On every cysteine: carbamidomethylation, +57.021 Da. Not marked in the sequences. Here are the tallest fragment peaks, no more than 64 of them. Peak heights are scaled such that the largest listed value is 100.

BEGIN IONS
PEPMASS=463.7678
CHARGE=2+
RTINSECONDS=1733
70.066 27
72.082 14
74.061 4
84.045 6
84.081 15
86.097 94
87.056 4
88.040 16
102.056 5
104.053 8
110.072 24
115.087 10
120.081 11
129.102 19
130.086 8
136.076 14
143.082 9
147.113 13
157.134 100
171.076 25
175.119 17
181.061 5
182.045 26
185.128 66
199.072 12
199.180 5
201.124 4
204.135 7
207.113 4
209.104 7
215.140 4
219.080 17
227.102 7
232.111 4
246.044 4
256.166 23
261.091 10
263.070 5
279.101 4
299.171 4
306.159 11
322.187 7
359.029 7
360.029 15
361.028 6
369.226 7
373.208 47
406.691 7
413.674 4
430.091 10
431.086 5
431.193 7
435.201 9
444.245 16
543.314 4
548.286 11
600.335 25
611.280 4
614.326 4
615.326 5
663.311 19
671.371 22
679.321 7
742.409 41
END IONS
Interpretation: ALAAGVAPEK (almost certain)
PTMs: none
Molecular formula: C41H71N11O13
Mass error: -2.4 ppm
Matched intensity: 60%
Bonds covered: 7 of 9
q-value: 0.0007
Source protein: Diaminopimelate decarboxylase (lysA, A0ABX6EIF3)
Observed mass: 925.521 Da
Assignments: y1 147.11, y3 373.21, y4 444.25, y5 543.31, y6 600.34, y7 671.37, y8 742.41, b2 185.13, b3 256.17, y1-H2O 129.10, y1-NH3 130.09, a2 157.13, int. AA-CO 115.09, int. AA 143.08, int. PE 227.10, int. AAGV 299.17, Imm-P 70.07, Imm-V 72.08, Imm-E-H2O 84.05, Imm-K-NH3 84.08, Imm-L/I 86.10, Imm-E 102.06

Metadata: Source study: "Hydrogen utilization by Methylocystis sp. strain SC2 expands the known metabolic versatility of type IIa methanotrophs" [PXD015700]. Material from Methylocystis hydrogenophila was analysed. The sample: strain: SC2; material: cells. Digestion was done with trypsin. Mass spectrometer used: Q Exactive.